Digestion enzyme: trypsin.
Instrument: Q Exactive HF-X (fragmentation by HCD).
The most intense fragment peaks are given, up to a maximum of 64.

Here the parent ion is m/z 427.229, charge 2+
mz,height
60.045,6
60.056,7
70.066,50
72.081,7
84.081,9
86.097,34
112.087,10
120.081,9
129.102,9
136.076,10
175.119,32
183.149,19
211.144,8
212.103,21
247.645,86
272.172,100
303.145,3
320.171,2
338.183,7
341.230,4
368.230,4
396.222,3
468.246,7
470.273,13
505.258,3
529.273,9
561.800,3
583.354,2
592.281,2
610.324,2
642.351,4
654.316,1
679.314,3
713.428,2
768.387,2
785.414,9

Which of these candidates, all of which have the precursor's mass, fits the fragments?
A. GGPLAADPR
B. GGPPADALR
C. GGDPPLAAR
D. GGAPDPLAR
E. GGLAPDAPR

A

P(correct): 0.95
Peak assignments: 272.172 y2; 70.066 immonium P; 86.097 immonium L/I; 175.119 y1; 212.103 b3; 183.149 PL-CO internal; 112.087 immonium R-NH3; 529.273 y5; 211.144 PL internal; 468.246 PLAAD internal; 368.230 a5; 642.351 y6; 396.222 b5
Likely co-fragmented peptide: RLAELSDYRR, charge 3, m/z 426.90; its peaks: 341.230 b3; 470.273 b4; 583.354 b5; 785.414 b7